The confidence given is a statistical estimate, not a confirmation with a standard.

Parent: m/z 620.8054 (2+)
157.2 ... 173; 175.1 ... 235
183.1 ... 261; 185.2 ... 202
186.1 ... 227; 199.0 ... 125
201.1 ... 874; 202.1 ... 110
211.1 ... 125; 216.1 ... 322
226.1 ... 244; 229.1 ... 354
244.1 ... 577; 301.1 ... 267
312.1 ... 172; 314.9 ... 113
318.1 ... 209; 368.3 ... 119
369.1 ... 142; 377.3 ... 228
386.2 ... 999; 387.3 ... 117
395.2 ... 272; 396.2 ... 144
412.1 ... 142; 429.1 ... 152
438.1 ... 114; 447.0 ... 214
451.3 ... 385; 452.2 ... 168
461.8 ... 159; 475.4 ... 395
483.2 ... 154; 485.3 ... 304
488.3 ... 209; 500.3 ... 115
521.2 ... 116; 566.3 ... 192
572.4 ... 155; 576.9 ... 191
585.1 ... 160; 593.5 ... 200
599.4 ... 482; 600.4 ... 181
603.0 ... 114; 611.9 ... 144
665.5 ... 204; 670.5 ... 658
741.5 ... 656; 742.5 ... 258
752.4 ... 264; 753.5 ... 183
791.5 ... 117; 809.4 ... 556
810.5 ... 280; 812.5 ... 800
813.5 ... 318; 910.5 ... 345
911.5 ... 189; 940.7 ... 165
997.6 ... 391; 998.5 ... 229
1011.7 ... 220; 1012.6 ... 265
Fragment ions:
- 175.1: y1 +R
- 386.2: y3 +PN
- 485.3: y4 +V
- 599.4: y5 +N
- 670.5: y6 +A
- 741.5: y7 +A
- 812.5: y8 +A
- 940.7: y9 +Q
- 997.6: y10 +G
- 244.1: b2 +NE
- 301.1: b3 +G
- 429.1: b4 +Q
- 500.3: b5 +A
- 157.2: y1-18
- 368.3: y3-18
- 226.1: b2-18
- 483.2: b5-17
- 216.1: a2
- 611.9: parent-18(2+)
- 387.3: y3+i
- 600.4: y5+i
- 742.5: y7+i
- 813.5: y8+i
- 998.5: y10+i
Likeliest peptide: NEGQAAANVPNR - 0.99
Mods: none
Chemical formula: C49H81N19O19
Calculated monoisotopic mass: 1239.5956 Da
Cleavages seen: 9 of 11
Protein: 1,4-alpha-glucan branching enzyme GlgB (glgB, A0A1S1PA53)
Organism: Methylorubrum extorquens
Residues the ladder does not order: N1-E2, P10-N11

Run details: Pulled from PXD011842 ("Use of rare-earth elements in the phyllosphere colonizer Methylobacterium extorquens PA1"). The biological source of the sample is Methylorubrum extorquens PA1. Conditions of this sample: strain: PA1; material: bacterial cells. Protease for the digest: trypsin. How were the spectra acquired? On Orbitrap Fusion, using HCD. Fragment m/z values are accurate only to about 0.5.